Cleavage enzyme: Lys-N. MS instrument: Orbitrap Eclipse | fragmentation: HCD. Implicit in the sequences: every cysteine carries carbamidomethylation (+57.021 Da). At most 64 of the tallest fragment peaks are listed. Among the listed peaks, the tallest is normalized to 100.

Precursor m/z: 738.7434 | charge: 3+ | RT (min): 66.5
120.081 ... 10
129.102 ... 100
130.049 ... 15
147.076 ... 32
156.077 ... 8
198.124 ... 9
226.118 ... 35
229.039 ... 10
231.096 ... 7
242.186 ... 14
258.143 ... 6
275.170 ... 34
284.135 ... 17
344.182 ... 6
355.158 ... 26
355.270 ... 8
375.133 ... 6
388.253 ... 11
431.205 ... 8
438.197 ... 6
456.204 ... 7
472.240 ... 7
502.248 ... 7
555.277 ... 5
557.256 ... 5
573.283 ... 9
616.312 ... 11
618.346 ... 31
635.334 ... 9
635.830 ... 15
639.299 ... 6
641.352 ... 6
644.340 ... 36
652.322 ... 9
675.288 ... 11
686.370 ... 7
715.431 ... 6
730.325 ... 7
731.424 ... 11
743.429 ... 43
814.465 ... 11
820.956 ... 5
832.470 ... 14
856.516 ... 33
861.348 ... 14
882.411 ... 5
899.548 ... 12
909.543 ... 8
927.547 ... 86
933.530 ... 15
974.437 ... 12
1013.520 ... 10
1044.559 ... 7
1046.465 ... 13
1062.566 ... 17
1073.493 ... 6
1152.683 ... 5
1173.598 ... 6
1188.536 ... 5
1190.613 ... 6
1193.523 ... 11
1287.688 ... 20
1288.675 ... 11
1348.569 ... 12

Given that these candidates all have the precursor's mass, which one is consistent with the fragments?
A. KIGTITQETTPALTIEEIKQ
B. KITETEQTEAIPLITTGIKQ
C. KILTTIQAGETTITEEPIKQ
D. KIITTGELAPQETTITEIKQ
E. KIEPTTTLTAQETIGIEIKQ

(D)
The number of matched b and y ions is 4 for A, 4 for B, 6 for C, 17 for D and 4 for E.

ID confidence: very strong
What each peak is:
m/z 130.049: y1-NH3
m/z 147.076: y1
m/z 198.124: internal-PQ-CO
m/z 226.118: internal-PQ
m/z 231.096: internal-ET
m/z 242.186: b2
m/z 258.143: y2-NH3
m/z 275.170: y2
m/z 344.182: internal-ITE
m/z 355.158: internal-PQE
m/z 355.270: b3
m/z 388.253: y3
m/z 456.204: internal-PQET
m/z 557.256: internal-PQETT
m/z 618.346: y5
m/z 635.334: y11-H2O++
m/z 635.830: y11-NH3++
m/z 641.352: b12++
m/z 644.340: y11++
m/z 715.431: a7
m/z 731.424: y6
m/z 743.429: b7
m/z 814.465: y7-H2O
m/z 832.470: y7
m/z 856.516: b8
m/z 899.548: a9
m/z 909.543: b9-H2O
m/z 927.547: b9
m/z 933.530: y8
m/z 1044.559: y9-H2O
m/z 1062.566: y9
m/z 1173.598: y10-NH3
m/z 1190.613: y10
m/z 1287.688: y11
Apparently also in the isolation window: KCDVLWEDFHQ, charge 2, m/z 738.83; its peaks: y2 284.135, y3 431.205, b5 616.312, y6 861.348, y7 974.437, b8 1046.465, b9 1193.523